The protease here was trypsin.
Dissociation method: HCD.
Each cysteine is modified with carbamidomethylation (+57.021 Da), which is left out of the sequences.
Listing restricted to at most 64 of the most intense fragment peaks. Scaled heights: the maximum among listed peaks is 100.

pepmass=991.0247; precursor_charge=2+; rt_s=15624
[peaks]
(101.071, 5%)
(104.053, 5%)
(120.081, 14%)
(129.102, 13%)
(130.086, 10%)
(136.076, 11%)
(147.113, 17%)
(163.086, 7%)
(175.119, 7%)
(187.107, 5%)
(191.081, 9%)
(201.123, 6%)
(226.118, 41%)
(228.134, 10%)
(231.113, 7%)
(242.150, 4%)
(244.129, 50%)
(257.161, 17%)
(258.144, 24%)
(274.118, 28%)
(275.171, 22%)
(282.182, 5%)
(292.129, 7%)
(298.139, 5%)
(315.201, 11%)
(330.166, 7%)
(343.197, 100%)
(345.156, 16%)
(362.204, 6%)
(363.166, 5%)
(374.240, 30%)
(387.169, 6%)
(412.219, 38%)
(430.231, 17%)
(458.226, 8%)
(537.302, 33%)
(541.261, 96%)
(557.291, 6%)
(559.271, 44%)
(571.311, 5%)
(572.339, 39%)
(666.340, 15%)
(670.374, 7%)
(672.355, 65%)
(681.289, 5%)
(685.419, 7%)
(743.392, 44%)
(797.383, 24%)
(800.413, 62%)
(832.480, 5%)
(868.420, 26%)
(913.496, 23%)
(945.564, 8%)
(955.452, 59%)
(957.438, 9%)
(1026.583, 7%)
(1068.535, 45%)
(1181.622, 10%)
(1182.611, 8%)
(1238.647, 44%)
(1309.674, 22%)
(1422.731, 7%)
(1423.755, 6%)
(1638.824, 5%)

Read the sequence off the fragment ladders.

With a charge of 2+, the precursor at m/z 991.0247 amounts to 1980.035 Da as a neutral molecule.

y series | from C-terminus | start H2O + H+ (19.018):
y1 147.113: +128.095 = K
y2 275.171: +128.058 = Q
y3 374.240: +99.069 = V
y4 537.302: +163.062 = Y
y5 666.340: +129.038 = E
y6 797.383: +131.043 = M
y7 868.420: +71.037 = A
y8 955.452: +87.032 = S
y9 1068.535: +113.083 = L/I
y10 1181.622: +113.087 = L/I
y11 1238.647: +57.025 = G
y12 1309.674: +71.027 = A
y 1638.824: +329.150 = a gap, not read here
Final y -> MH+: 342.22 = a gap, not read here

Beginning at a proton (1.007), read the b ions from the N-terminus:
b2 244.129: +243.122 = tentatively D + K, or R + S, order unknown
b3 343.197: +99.068 = V
b4 430.231: +87.034 = S
b5 559.271: +129.040 = E
b6 672.355: +113.084 = L/I
b7 743.392: +71.037 = A
b8 800.413: +57.021 = G
b9 913.496: +113.083 = L/I
b10 1026.583: +113.087 = L/I

The steps fix (243.122 Da)VSELAGLLSAMEYVQK, where a mass stands for residues that they leave open. Any L could be I.

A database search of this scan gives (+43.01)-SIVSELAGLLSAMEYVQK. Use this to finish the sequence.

(+43.01)-SI accounts for the 243.122 gap (calc. 243.122).
Calculated mass 1980.024 Da; observed 1980.035 Da.

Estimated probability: 0.99
Assignments:
147.113: y1
275.171: y2
374.240: y3
537.302: y4
666.340: y5
797.383: y6
868.420: y7
955.452: y8
1068.535: y9
1181.622: y10
1238.647: y11
1309.674: y12
1638.824: y15
244.129: b2
343.197: b3
430.231: b4
559.271: b5
672.355: b6
743.392: b7
800.413: b8
913.496: b9
1026.583: b10
129.102: y1-H2O
130.086: y1-NH3
257.161: y2-H2O
258.144: y2-NH3
226.118: b2-H2O
412.219: b4-H2O
541.261: b5-H2O
315.201: a3
187.107: int(VS)
201.123: int(LS)
228.134: int(VQ)
242.150: int(LAG)
330.166: int(SEL)
101.071: Q immonium
104.053: M immonium
136.076: Y immonium